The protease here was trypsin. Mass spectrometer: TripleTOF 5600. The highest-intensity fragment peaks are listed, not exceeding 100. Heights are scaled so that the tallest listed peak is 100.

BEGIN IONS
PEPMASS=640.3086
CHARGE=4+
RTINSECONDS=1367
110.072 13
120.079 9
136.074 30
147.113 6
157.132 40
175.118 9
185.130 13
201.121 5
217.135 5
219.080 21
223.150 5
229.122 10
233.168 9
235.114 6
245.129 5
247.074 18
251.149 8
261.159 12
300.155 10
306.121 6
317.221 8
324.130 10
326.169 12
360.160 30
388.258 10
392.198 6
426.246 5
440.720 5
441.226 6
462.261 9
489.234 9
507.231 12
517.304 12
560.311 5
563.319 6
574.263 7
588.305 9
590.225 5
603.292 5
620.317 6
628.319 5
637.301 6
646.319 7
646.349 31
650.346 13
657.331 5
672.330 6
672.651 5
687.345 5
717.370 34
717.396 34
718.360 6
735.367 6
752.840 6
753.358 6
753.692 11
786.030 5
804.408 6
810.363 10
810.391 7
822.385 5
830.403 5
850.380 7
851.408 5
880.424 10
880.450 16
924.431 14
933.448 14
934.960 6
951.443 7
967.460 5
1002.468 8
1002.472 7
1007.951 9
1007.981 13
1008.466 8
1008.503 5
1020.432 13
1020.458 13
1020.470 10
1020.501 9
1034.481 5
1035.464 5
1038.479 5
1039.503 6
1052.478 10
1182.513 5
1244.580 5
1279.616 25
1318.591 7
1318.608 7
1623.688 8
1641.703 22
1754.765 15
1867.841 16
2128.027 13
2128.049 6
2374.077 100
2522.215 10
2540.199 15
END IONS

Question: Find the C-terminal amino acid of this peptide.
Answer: It is arginine (R).

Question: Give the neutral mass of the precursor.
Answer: 2557.205 Da, obtained as 4 × (m/z − 1.00728).

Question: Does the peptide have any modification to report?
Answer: Yes, it bears carbamidomethylation on C16.

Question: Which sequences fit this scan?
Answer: ALDMLFILHADHEQNC(cam)STSTVR
Certainty: very strong, 99%

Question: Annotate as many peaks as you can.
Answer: 2374.077 = y20+, 157.132 = a2+, 360.160 = internal-LDM, 1279.616 = precursor++, 1641.703 = y14+, 1867.841 = y16+, 1754.765 = y15+, 924.431 = y8+, 2128.027 = y18+, 1007.981 = y17++, 110.072 = imm H, 650.346 = y6+, 185.130 = b2+, 507.231 = internal-DMLF, 753.692 = y19+++, 300.155 = b3+, 1052.478 = y9+, 324.130 = internal-HAD, 120.079 = imm F, 175.118 = y1+, 462.261 = y4+, 1623.688 = y14-H2O+, 810.391 = y7+, 1318.591 = y11+, 672.330 = y17+++, 752.840 = y13++, 563.319 = y5+, 392.198 = internal-MLF, 1034.481 = y9-H2O+, 1035.464 = y9-NH3+